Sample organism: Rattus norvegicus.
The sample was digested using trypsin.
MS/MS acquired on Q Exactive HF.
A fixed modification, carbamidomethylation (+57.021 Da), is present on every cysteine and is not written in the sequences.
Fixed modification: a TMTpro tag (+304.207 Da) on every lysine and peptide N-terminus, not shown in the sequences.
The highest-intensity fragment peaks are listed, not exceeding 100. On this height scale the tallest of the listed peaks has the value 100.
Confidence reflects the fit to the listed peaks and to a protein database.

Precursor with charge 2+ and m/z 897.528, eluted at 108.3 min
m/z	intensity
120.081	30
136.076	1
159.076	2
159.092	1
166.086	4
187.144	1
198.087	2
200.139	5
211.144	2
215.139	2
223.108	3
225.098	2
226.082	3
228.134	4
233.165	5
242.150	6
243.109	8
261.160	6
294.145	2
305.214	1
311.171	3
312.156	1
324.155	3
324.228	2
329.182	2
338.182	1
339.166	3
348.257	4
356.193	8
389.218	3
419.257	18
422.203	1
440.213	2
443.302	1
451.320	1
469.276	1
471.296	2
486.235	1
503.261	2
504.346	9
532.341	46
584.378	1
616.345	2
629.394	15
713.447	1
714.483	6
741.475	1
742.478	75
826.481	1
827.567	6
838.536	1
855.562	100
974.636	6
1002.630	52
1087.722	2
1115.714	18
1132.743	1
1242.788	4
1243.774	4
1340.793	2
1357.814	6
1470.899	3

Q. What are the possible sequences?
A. NIPLLFLQNITGF
Match probability: 0.99
Competing matches: none close

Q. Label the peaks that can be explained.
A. 120.08 is F immonium, 159.08 is TG internal, 166.09 is y1, 187.14 is IT-CO internal, 200.14 is NI-CO internal, 211.14 is IP internal, 215.14 is IT internal, 223.11 is y2, 228.13 is NI internal, 233.17 is LF-CO internal, 242.15 is LQ internal, 243.11 is QN internal, 261.16 is LF internal, 305.21 is whole tag, 311.17 is NIT-H2O internal, 324.16 is y3, 324.23 is IPL internal, 329.18 is NIT internal, 356.19 is LQN internal, 389.22 is FLQ internal, 419.26 is b1, 469.28 is LQNI internal, 471.30 is PLLF internal, 503.26 is FLQN internal, 504.35 is a2, 532.34 is b2, 584.38 is PLLFL internal, 629.39 is b3, 714.48 is a4, 742.48 is b4, 827.57 is a5, 838.54 is b5-NH3, 855.56 is b5, 974.64 is a6, 1002.63 is b6, 1087.72 is a7, 1115.71 is b7, 1243.77 is b8, 1340.79 is b9-NH3, 1357.81 is b9, 1470.90 is b10

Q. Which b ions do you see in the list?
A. b1, b2, b3, b4, b5, b6, b7, b8, b9 and b10.

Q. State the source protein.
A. Methylcrotonoyl-CoA carboxylase beta chain, mitochondrial (Mccc2, Q5XIT9), residues 395 to 407.

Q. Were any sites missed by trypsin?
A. There are none.